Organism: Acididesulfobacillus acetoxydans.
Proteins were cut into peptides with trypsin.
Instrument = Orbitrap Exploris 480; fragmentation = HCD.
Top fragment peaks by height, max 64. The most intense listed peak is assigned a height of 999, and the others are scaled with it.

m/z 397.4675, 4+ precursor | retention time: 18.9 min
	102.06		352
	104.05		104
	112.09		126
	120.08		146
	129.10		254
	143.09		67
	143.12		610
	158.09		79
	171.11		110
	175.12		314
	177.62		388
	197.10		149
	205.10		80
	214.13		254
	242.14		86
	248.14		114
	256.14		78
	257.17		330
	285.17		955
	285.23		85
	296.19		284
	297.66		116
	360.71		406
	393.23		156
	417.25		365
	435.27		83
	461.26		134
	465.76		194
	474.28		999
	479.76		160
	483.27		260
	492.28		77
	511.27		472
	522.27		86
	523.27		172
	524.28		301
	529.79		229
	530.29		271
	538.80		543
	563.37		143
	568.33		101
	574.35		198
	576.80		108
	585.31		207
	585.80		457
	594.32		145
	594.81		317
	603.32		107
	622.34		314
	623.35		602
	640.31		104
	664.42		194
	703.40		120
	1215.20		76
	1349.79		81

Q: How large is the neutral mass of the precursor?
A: By the relation M = (m/z − 1.00728) × 4, M is 1585.841 Da.

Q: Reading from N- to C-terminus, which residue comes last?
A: Arginine, written R.

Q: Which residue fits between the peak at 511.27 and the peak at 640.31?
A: Measured gap 129.04 versus residue mass 129.04: a match to glutamate (E).

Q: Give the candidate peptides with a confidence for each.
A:
1) GRAPEENLELFRR (very strong, 99%)

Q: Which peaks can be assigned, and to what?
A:
474.28,y7(2+)
285.17,b3
538.80,y8(2+)
511.27,b5
360.71,y5(2+)
417.25,y6(2+)
102.06,immonium E
257.17,a3
594.81,y9-NH3(2+)
175.12,y1
296.19,y4(2+)
530.29,y8-NH3(2+)
483.27,a5
214.13,b2
529.79,y8-H2O(2+)
574.35,y4-NH3
465.76,y7-NH3(2+)
197.10,b2-NH3
120.08,immonium F
594.32,y9-H2O(2+)
461.26,y3-NH3
112.09,immonium R-NH3
703.40,y5-NH3
603.32,y9(2+)
640.31,b6
158.09,y1-NH3
256.14,b5(2+)
143.09,b3(2+)

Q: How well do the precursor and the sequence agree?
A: Error in ppm: +5.3 (calculated m/z 397.4654).